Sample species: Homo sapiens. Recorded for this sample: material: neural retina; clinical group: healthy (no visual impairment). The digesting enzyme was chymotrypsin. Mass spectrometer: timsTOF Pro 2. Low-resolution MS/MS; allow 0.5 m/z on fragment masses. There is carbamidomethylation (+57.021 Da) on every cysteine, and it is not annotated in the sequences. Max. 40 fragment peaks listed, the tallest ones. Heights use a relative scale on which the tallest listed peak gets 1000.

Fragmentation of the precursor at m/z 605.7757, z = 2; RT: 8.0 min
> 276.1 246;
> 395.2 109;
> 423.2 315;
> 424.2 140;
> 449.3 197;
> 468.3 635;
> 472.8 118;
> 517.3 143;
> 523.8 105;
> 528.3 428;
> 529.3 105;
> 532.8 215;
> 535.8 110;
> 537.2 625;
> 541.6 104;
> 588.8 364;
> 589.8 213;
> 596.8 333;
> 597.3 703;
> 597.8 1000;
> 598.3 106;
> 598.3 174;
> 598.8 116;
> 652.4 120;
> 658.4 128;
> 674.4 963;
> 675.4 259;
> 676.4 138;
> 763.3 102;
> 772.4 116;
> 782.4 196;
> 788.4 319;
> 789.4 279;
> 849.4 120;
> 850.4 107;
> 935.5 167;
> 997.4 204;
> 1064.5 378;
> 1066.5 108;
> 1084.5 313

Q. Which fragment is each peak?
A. 674.4 is y6, 468.3 is y8++, 537.2 is b4, 1064.5 is b9, 596.8 is precursor-H2O++, 788.4 is y7, 423.2 is b3, 675.4 is y6 iso1, 276.1 is b2, 532.8 is b9++, 449.3 is y4, 935.5 is y8, 849.4 is b7, 395.2 is a3

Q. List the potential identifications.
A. CDFNPKSSKQ
Confidence: high, 99%
Alternative assignments: none close

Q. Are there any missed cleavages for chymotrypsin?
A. Missed sites: 1, after F3.

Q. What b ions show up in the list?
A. b2, b3, b4, b7 and b9.